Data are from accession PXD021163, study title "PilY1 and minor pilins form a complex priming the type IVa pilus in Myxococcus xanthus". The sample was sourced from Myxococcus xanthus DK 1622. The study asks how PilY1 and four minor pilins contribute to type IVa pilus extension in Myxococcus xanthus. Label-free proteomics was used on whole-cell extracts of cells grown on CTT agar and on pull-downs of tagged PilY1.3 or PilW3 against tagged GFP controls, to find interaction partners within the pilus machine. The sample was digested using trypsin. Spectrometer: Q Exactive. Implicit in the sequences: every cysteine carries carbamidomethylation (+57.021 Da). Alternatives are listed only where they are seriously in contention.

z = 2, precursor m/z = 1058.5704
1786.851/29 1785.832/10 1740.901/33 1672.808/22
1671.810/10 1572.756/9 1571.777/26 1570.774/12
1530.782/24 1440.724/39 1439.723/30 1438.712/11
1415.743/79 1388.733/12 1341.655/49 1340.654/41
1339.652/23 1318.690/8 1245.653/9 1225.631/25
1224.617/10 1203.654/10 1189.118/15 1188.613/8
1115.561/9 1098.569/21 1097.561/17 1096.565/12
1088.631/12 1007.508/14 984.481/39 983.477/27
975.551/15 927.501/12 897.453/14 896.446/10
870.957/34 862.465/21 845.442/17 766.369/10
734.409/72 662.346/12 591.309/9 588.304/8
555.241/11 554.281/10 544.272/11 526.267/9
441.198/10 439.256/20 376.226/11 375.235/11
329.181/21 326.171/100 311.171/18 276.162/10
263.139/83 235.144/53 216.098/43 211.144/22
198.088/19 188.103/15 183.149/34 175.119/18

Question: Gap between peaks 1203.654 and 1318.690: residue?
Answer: A residue mass of 115.027, that of aspartate (D), matches the observed gap of 115.036.

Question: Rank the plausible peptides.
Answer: YVLPLDPDDLIQPTFLEK, probability 0.90

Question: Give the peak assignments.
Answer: 734.409: y6, 862.465: y7 +Q, 975.551: y8 +I, 1088.631: y9 +L, 1203.654: y10 +D, 1318.690: y11 +D, 1415.743: y12 +P, 1530.782: y13 +D, 1740.901: y15 +PL, 870.957: y15 2+, 927.501: y16 2+ +L, 263.139: b2 +YV, 376.226: b3 +L, 845.442: y7-NH3, 235.144: a2, 326.171: int PLD, 439.256: int LPLD, 441.198: int LDPD, 554.281: int PDDLI, 588.304: int PTFLE
Looks chimeric with: NTINTMVDQLSSFASEVTR, charge 2, m/z 1057.01; its peaks: 175.119: y1, 216.098: b2, 329.181: b3, 375.235: y3, 544.272: b5, 591.309: y5, 662.346: y6, 896.446: y8, 983.477: y9, 1096.565: y10, 1224.617: y11, 1339.652: y12, 1438.712: y13